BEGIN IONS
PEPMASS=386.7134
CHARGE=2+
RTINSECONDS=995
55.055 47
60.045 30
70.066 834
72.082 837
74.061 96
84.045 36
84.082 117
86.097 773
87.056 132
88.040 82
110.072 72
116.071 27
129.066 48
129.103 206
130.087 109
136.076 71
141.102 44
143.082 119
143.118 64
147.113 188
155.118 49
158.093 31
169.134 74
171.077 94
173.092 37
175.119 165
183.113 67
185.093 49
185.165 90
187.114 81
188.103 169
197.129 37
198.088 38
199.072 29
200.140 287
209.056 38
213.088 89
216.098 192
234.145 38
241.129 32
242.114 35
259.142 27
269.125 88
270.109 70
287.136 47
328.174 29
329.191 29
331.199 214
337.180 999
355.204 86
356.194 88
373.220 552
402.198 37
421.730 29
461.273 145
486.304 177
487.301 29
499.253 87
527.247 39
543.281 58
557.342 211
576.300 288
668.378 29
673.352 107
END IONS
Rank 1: VPDGKEK (65%) / VPVTNDK (25%)
More than one sequence is compatible with the scan.
Precursor neutral mass: 771.412 Da
Peak labels, taking the likeliest candidate: immonium P = 70.066; immonium V = 72.082; immonium E-H2O = 84.045; immonium K-NH3 = 84.082; immonium D = 88.040; y1-H2O = 129.103; y1-NH3 = 130.087; y1 = 147.113; a2 = 169.134; internal-PD-CO = 185.093; b2 = 197.129; internal-PD = 213.088; internal-PDG = 270.109; y6-H2O++ = 328.174; y6++ = 337.180; y4 = 461.273; internal-PDGKE = 527.247; y5 = 576.300; y6 = 673.352

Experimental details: The biological source of the sample is Fusarium graminearum. Digestion: trypsin. The instrument in this experiment was Q Exactive.